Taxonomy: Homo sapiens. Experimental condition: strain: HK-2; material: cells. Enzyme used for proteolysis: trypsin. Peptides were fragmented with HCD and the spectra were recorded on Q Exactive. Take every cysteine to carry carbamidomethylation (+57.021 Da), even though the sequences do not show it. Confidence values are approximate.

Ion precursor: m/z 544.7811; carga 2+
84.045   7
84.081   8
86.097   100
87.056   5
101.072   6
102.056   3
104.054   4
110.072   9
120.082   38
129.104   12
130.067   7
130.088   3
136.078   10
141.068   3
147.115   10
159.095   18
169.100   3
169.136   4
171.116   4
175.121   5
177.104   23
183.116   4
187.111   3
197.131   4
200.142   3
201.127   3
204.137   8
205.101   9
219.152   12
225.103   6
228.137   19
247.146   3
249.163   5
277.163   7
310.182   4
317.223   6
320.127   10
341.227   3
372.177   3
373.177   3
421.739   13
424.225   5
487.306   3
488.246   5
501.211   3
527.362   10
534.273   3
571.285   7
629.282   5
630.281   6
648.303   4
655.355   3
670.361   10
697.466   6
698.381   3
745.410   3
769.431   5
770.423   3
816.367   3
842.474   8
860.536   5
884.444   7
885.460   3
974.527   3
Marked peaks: 147.115 is y1 +K; 310.182 is y2 +Y; 424.225 is y3 +N; 571.285 is y4 +F; 670.361 is y5 +V; 769.431 is y6 +V; 884.444 is y7 +D; 205.101 is b2 +GF; 320.127 is b3 +D; 129.104 is y1-H2O; 130.088 is y1-NH3; 177.104 is a2; 84.081 is immonium K-NH3; 87.056 is immonium N; 120.082 is immonium F; 136.078 is immonium Y
Peptide call: GFDVVFNYK (99%)
Modifications: none | Formula: C53H73N11O14 | Explained intensity: 32% | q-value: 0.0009 | Source protein: Prostaglandin reductase 1 (PTGR1, Q14914) | Organism: Homo sapiens